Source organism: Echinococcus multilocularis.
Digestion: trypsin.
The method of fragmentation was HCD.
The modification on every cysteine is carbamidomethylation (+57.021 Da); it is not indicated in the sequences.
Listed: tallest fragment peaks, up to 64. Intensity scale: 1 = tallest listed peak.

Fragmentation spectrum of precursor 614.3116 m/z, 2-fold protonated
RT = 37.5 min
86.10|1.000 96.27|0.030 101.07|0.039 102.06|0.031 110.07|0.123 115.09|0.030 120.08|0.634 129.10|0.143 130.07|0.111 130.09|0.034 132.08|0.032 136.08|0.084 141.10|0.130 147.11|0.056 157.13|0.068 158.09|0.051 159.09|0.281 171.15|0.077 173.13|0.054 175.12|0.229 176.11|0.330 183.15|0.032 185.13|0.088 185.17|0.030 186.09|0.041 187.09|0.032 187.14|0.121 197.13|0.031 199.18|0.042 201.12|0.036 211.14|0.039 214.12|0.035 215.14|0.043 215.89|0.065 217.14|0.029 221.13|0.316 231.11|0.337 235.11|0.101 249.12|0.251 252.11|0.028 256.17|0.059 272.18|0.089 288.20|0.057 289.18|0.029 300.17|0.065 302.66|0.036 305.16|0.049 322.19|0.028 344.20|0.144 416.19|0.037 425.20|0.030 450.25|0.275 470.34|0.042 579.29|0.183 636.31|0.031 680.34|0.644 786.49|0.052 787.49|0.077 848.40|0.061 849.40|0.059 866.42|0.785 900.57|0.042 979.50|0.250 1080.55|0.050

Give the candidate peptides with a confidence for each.
FTIWTEGAFR (confident, 99%)

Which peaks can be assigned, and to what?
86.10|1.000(Imm-L/I) 96.27|0.030(?) 101.07|0.039(?) 102.06|0.031(Imm-E) 110.07|0.123(?) 115.09|0.030(?) 120.08|0.634(Imm-F) 129.10|0.143(?) 130.07|0.111(?) 130.09|0.034(?) 132.08|0.032(?) 136.08|0.084(?) 141.10|0.130(?) 147.11|0.056(?) 157.13|0.068(?) 158.09|0.051(y1-NH3) 159.09|0.281(Imm-W) 171.15|0.077(?) 173.13|0.054(?) 175.12|0.229(y1) 176.11|0.330(?) 183.15|0.032(?) 185.13|0.088(?) 185.17|0.030(?) 186.09|0.041(?) 187.09|0.032(?) 187.14|0.121(internal TI-CO) 197.13|0.031(internal TI-H2O) 199.18|0.042(?) 201.12|0.036(?) 211.14|0.039(?) 214.12|0.035(?) 215.14|0.043(internal TI) 215.89|0.065(?) 217.14|0.029(?) 221.13|0.316(a2) 231.11|0.337(b2-H2O) 235.11|0.101(?) 249.12|0.251(b2) 252.11|0.028(?) 256.17|0.059(?) 272.18|0.089(internal IW-CO) 288.20|0.057(?) 289.18|0.029(?) 300.17|0.065(internal IW) 302.66|0.036(?) 305.16|0.049(y2-NH3) 322.19|0.028(y2) 344.20|0.144(b3-H2O) 416.19|0.037(?) 425.20|0.030(y7-NH3(2+)) 450.25|0.275(y4) 470.34|0.042(?) 579.29|0.183(y5) 636.31|0.031(?) 680.34|0.644(y6) 786.49|0.052(?) 787.49|0.077(?) 848.40|0.061(y7-H2O) 849.40|0.059(y7-NH3) 866.42|0.785(y7) 900.57|0.042(?) 979.50|0.250(y8) 1080.55|0.050(y9)

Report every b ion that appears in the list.
b2.

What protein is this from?
Ribosomal protein l4 (EmuJ_000860300, A0A068YFM2), residues 330 to 339.

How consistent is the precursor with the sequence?
The calculated m/z comes out at 614.3115, for an error of +0.2 ppm.